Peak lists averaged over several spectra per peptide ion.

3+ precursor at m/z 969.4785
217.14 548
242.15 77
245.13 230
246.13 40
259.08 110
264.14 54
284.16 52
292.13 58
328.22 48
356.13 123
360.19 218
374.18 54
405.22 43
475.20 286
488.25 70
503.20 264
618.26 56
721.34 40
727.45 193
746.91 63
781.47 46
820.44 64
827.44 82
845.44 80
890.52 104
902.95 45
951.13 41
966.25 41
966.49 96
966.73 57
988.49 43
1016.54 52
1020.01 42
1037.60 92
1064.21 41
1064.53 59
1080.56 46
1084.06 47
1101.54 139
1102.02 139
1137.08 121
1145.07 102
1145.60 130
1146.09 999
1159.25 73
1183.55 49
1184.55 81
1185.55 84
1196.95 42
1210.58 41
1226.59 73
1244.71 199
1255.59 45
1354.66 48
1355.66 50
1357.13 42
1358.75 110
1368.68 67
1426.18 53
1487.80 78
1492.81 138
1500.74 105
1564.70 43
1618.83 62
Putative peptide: N[Deamidated]VMNREMLLDAMENPEKYPQLTIR
Confidence: toss-up
Alternative assignments: NVMN[Deamidated]REMLLDAMENPEKYPQLTIR, long shot
Species: Escherichia coli
Fragment matches for the first candidate: 328.22 -> int. LTI | 374.18 -> int. EML | 727.45 -> y6 | 845.44 -> y14++ | 890.52 -> y7 | 902.95 -> y15++ | 1137.08 -> y19-H2O++ | 1146.09 -> y19++ | 1244.71 -> y10 | 1358.75 -> y11 | 1487.80 -> y12 | 1618.83 -> y13

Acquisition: The biological source of the sample is Escherichia coli. Peptides were fragmented with HCD.